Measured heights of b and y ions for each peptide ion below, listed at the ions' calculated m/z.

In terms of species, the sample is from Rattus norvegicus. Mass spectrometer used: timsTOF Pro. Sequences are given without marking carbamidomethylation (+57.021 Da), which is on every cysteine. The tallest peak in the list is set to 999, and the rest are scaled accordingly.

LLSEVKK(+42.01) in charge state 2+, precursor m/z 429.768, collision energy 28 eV
227.175 70 b2
317.218 278 y2
416.287 354 y3
545.329 261 y4
632.361 999 y5
745.445 440 y6

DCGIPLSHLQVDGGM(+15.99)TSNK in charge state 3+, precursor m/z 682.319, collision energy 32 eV
276.065 258 b2
333.086 175 b3
446.170 356 b4
449.235 210 y4
561.274 235 b10++
651.809 195 y12++
653.292 192 y6
696.832 155 b13++
710.314 112 y7
743.339 187 b7
751.867 264 y14++
800.393 999 y15++
825.341 32 y8
856.935 26 y16++
885.446 233 y17++
924.409 149 y9
993.482 112 b9
1052.468 83 y10
1121.541 60 b10

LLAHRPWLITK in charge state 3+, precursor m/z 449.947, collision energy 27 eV
457.285 855 y7++
494.298 669 b8++
525.814 999 y8++
561.333 618 y9++
617.875 787 y10++
874.505 474 b7
987.589 296 b8
1100.673 195 b9

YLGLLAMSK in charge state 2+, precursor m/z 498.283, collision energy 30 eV
234.145 977 y2
334.176 966 b3
365.185 652 y3
436.222 619 y4
549.307 413 y5
662.391 369 y6
719.412 999 y7
832.496 543 y8
849.454 608 b8

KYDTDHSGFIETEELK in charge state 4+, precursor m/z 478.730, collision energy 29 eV
260.197 907 y2
389.239 795 y3
452.693 999 b8++
518.282 500 y4
526.228 979 b9++
619.330 968 y5
623.267 438 b5
748.372 724 y6
760.326 112 b6
861.456 805 y7
904.380 469 b8
1051.448 581 b9

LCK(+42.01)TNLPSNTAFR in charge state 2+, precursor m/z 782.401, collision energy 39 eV
274.122 295 b2
393.224 312 y3
444.228 679 b3
494.272 376 y4
545.275 239 b4
608.315 286 y5
659.318 435 b5
695.347 295 y6
772.402 465 b6
792.400 999 y7
905.484 478 y8
1019.527 354 y9
1120.575 640 y10
1290.680 406 y11
1389.683 341 b12

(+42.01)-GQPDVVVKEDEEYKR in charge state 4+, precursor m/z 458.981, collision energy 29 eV
303.214 693 y2
420.198 901 y6++
466.277 398 y3
484.720 576 y7++
548.767 999 y8++
595.320 766 y4
598.301 429 y9++
647.836 478 y10++
684.320 245 b12++
697.370 638 y11++
724.362 466 y5
754.883 975 y12++
839.389 600 y6
968.432 680 y7
1096.527 582 y8
1195.595 331 y9
1294.664 116 y10

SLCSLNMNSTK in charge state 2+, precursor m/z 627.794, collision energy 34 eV
361.154 456 b3
580.276 464 y5
694.319 999 y6
807.403 433 y7
894.435 590 y8
1054.466 629 y9